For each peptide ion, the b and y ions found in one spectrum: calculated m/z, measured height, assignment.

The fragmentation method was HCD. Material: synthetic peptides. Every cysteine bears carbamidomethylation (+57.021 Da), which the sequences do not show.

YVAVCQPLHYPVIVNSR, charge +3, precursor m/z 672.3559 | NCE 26
175.12 1 y1
262.15 1 y2
263.14 18 b2
334.18 9 b3
376.19 1 y3
392.74 1 y7++
433.24 1 b4
474.27 1 y8++
475.26 1 y4
542.80 2 y9++
588.35 2 y5
647.87 8 y11++
687.41 1 y6
711.90 2 y12++
784.47 10 y7
791.91 25 y13++
841.45 18 y14++
876.96 100 y15++
877.46 75 b15++
926.50 6 y16++
947.53 4 y8
1068.53 1 b9
1084.59 2 y9
1294.73 4 y11

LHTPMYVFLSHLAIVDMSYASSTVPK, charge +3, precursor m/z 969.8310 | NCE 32
147.11 9 y1
244.17 42 y2
251.15 100 b2
343.23 9 y3
352.20 46 b3
531.31 6 y5
618.35 6 y6
852.45 5 y8
939.48 6 y9
1070.52 9 y10
1185.55 8 y11
1284.61 9 y12
1397.70 11 y13
1397.70 11 y25++
1468.74 12 y14
1718.88 5 y16
1805.91 5 y17

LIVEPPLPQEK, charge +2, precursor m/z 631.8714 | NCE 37
147.11 2 y1
227.18 71 b2
276.16 7 y2
307.68 1 y5++
326.24 11 b3
356.21 7 y6++
404.21 3 y3
404.73 37 y7++
455.29 2 b4
469.25 1 y8++
501.27 91 y4
614.35 6 y5
649.39 1 b6
711.40 23 y6
762.48 1 b7
808.46 100 y7
937.50 3 y8
1036.57 6 y9
1149.65 1 y10

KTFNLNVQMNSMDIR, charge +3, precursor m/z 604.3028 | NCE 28
175.12 32 y1
230.15 7 b2
288.20 57 y2
359.70 14 b6++
403.23 19 y3
409.23 21 b7++
491.26 22 b4
534.27 28 y4
595.80 22 b10++
621.30 57 y5
718.39 57 b6
735.35 100 y6
817.46 44 b7
866.39 97 y7
945.52 37 b8
1076.56 10 b9

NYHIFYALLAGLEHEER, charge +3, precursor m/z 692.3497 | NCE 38
175.12 30 y1
278.11 1 b2
285.64 17 y4++
304.16 34 y2
350.16 4 y5++
406.70 5 y6++
415.17 70 b3
419.70 1 b6++
433.20 16 y3
435.21 16 y7++
455.22 2 b7++
470.73 14 y8++
511.76 1 b8++
527.27 5 y9++
528.26 36 b4
570.26 55 y4
583.81 2 y10++
632.33 13 b11++
675.32 24 b5
699.31 37 y5
774.40 1 y13++
812.39 15 y6
838.39 25 b6
869.41 92 y7
909.43 54 b7
940.45 100 y8
1022.51 22 b8
1053.53 39 y9
1135.59 1 b9
1166.62 10 y10
1206.63 2 b10
1237.65 9 y11
1400.72 5 y12
1547.79 3 y13

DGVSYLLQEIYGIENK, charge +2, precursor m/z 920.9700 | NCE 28
147.11 21 y1
261.16 40 y2
272.12 27 b3
359.16 16 b4
390.20 54 y3
560.30 70 y5
635.30 35 b6
723.37 76 y6
748.39 17 b7
836.45 46 y7
876.45 15 b8
965.49 50 y8
1093.55 82 y9
1206.64 100 y10
1319.72 43 y11

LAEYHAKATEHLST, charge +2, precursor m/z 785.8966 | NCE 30
185.13 22 b2
207.10 3 y2
314.17 28 b3
457.24 13 y4
477.23 4 b4
547.78 9 y10++
614.29 23 b5
626.31 84 b11++
629.31 10 y11++
682.85 100 b12++
685.33 21 b6
687.33 4 y6
693.84 8 y12++
726.37 51 b13++
729.35 10 y13++
758.37 9 y7
813.43 6 b7
884.46 4 b8
886.46 12 y8
957.50 22 y9
985.51 3 b9
1094.56 13 y10
1114.55 10 b10
1251.61 10 b11
1257.62 3 y11

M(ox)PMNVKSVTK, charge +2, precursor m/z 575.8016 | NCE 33
147.11 100 y1
245.10 51 b2
248.16 99 y2
281.68 5 y5++
347.23 13 y3
376.14 36 b3
434.26 71 y4
453.76 34 y8++
490.18 14 b4
502.28 94 y9++
562.36 59 y5
589.25 22 b5
661.42 36 y6
717.34 8 b6
775.47 95 y7
804.37 13 b7
903.44 13 b8
906.51 70 y8
1003.56 61 y9

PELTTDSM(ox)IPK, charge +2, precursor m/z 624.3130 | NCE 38
147.11 15 y1
227.10 100 b2
244.17 70 y2
340.19 19 b3
357.25 8 y3
441.23 4 b4
504.29 2 y4
591.32 8 y5
657.31 4 b6
706.34 5 y6
807.39 8 y7
891.38 1 b8
908.44 9 y8
1021.52 7 y9
1150.57 3 y10

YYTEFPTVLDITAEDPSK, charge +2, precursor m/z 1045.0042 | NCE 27
147.11 1 y1
234.14 1 y2
327.13 17 b2
331.20 11 y3
428.18 12 b3
446.22 5 y4
557.22 12 b4
575.27 4 y5
646.30 5 y6
693.36 11 y13++
704.29 10 b5
747.35 10 y7
766.90 11 y14++
860.44 5 y8
975.46 11 y9
1001.46 2 b8
1088.55 21 y10
1114.55 1 b9
1187.62 6 y11
1288.66 6 y12
1385.72 100 y13
1532.78 16 y14
1661.83 4 y15
1762.87 5 y16

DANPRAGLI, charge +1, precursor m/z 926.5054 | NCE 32
301.11 6 b3
554.27 15 b5
625.31 3 b6
626.40 25 y6
740.44 3 y7
795.41 5 b8
811.48 100 y8

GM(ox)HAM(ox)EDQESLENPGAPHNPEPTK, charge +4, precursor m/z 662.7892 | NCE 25
147.11 6 y1
345.21 12 y3
382.20 6 y11+++
402.64 16 b7++
413.16 3 b4
420.21 2 y12+++
460.24 12 y8++
466.67 24 b8++
495.75 3 y9++
500.92 5 y14+++
524.26 6 y10++
529.93 3 y15+++
531.19 28 b9++
560.20 8 b5
571.31 9 y5
572.79 100 y11++
574.70 24 b10++
615.63 3 y17+++
629.81 55 y12++
631.24 8 b11++
689.24 9 b6
694.33 70 y13++
695.77 3 b12++
750.88 40 y14++
794.39 61 y15++
804.27 12 b7
822.41 3 y7
858.91 19 y16++
919.46 24 y8
922.94 3 y17++
932.32 8 b8
990.50 3 y9
1061.37 6 b9
1144.57 10 y11
1148.40 5 b10

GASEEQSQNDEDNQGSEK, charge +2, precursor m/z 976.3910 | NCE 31
129.07 7 b2
147.11 15 y1
216.10 23 b3
276.16 15 y2
345.14 18 b4
363.19 22 y3
420.21 69 y4
474.18 33 b5
548.27 20 y5
602.24 17 b6
662.31 48 y6
689.27 17 b7
739.80 9 y13++
777.34 37 y7
817.33 12 b8
906.38 37 y8
912.36 5 y16++
1021.41 45 y9
1135.45 65 y10
1263.51 36 y11
1350.54 100 y12
1478.60 21 y13
1607.64 10 y14